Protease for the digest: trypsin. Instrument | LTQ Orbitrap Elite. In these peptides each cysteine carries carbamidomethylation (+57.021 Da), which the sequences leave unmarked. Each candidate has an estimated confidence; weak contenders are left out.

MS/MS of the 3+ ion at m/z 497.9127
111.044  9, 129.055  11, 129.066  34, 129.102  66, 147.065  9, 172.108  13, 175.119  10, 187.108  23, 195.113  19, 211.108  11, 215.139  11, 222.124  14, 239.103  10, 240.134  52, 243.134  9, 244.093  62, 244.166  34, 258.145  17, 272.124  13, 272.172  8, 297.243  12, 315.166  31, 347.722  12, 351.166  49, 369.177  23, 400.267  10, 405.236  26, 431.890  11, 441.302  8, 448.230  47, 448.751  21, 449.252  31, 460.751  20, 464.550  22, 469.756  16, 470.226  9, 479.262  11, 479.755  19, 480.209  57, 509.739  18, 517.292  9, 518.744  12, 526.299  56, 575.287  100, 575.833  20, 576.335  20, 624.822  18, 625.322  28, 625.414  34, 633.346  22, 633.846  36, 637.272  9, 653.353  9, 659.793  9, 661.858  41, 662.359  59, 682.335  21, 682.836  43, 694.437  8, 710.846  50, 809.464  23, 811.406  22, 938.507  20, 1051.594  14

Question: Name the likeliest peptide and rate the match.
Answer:
1. AGDVLEDS(ph)PKRPK (confidence 99%)

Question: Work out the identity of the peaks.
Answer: b2 129.066, y1-H2O 129.102, internal LE-CO 215.139, internal LE 243.134, b3 244.093, y2 244.166, internal GDV 272.124, y6-H3PO4²⁺ 347.722, y3 400.267, y7-H3PO4²⁺ 405.236, y8-H3PO4²⁺ 469.756, y8-H2O²⁺ 509.739, y8²⁺ 518.744, y9-H3PO4²⁺ 526.299, y9²⁺ 575.287, y10-H3PO4²⁺ 575.833, y10-H3PO4²⁺+i 576.335, y10²⁺ 624.822, y5 625.414, y11-H3PO4²⁺ 633.346, y12-H3PO4²⁺ 661.858, y12-H3PO4²⁺+i 662.359, y11²⁺ 682.335, y6-H3PO4 694.437, y12²⁺ 710.846, y7-H3PO4 809.464, y8-H3PO4 938.507, y9-H3PO4 1051.594

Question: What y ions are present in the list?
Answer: y2, y3, y5, y8, y9, y10, y11 and y12.

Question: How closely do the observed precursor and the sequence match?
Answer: The expected m/z is 497.9116, making the error +2.2 ppm.